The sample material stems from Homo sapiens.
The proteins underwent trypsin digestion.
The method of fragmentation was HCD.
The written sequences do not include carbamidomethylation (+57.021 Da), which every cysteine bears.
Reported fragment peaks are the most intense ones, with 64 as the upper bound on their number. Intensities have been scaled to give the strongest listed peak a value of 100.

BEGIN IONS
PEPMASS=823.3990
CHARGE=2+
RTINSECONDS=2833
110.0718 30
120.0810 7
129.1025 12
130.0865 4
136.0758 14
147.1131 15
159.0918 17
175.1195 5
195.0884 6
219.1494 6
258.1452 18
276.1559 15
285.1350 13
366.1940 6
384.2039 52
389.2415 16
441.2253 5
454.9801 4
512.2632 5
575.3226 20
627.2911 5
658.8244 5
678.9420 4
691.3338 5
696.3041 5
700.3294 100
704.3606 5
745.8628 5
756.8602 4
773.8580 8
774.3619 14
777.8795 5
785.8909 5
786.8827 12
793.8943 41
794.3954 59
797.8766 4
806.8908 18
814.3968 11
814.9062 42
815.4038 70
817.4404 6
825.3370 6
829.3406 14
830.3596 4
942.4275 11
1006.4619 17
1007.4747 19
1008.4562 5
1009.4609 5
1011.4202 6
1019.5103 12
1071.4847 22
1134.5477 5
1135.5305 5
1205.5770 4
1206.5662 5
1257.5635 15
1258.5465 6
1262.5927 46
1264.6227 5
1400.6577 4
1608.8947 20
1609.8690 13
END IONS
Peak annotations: y1 147.11 | y2 276.16 | y3 389.24 | y4 575.32 | y5 704.36 | y6 817.44 | y8 1019.51 | y9 1134.55 | y10 1205.58 | y11 1262.59 | y12^2+ 700.33 | y13^2+ 773.86 | b3 384.20 | b4 441.23 | b5 512.26 | b6 627.29 | b8 829.34 | b9 942.43 | b10 1071.48 | b11 1257.56 | y1-H2O 129.10 | y1-NH3 130.09 | y2-H2O 258.15 | y12-H2O^2+ 691.33 | b3-H2O 366.19 | b7-H2O 696.30 | a2 219.15 | p-H2O^2+ 814.40 | int(HG) 195.09 | int(FH) 285.14 | immonium H 110.07 | immonium F 120.08 | immonium W 159.09 | y13^2+ iso1 774.36
Proposed sequence: VFHGADSDIEWLQ(+0.98)K - almost certain
PTMs: deamidation on Q13 | Calculated mass: 1644.7784 Da | Precursor error: +3.1 ppm | Intensity explained: 56% | Cleavages seen: 12 of 13 | Source protein: Exosome complex component 10 (EXOSC10, Q01780) | Position in protein: 364-377 | Observed mass: 1644.783 Da | Order not shown by the fragments: S7-D8